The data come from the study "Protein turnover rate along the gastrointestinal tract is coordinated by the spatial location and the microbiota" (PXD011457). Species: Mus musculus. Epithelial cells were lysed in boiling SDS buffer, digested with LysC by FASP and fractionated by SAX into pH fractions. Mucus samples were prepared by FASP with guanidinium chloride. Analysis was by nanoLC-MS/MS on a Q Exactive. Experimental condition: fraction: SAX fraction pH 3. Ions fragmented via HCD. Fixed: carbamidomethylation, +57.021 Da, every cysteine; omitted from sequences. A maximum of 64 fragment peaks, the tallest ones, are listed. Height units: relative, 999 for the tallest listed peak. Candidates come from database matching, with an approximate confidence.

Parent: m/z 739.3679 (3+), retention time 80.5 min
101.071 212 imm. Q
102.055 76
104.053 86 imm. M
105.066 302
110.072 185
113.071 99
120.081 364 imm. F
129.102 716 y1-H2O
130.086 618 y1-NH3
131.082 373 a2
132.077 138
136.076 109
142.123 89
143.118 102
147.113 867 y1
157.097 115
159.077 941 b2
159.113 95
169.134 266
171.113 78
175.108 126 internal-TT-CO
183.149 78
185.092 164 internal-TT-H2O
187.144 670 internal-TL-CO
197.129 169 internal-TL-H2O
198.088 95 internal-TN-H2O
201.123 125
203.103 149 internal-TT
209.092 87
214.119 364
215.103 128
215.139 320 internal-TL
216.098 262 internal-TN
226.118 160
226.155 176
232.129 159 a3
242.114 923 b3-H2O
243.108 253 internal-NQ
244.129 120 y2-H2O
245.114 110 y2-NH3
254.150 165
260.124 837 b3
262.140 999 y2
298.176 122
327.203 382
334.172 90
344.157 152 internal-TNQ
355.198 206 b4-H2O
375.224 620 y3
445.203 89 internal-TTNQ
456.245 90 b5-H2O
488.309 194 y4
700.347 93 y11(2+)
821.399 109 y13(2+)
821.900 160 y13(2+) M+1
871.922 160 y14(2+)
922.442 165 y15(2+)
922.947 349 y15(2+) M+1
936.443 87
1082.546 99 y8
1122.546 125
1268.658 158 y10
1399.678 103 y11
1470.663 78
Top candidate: TGTLTTNQMSVCRMFILDK (confidence 99%)
Modified residues: only the fixed ones
Calculated mass: 2215.0799 Da
Error: +0.9 ppm
Cleavages seen: 12 of 18
Species: Mus musculus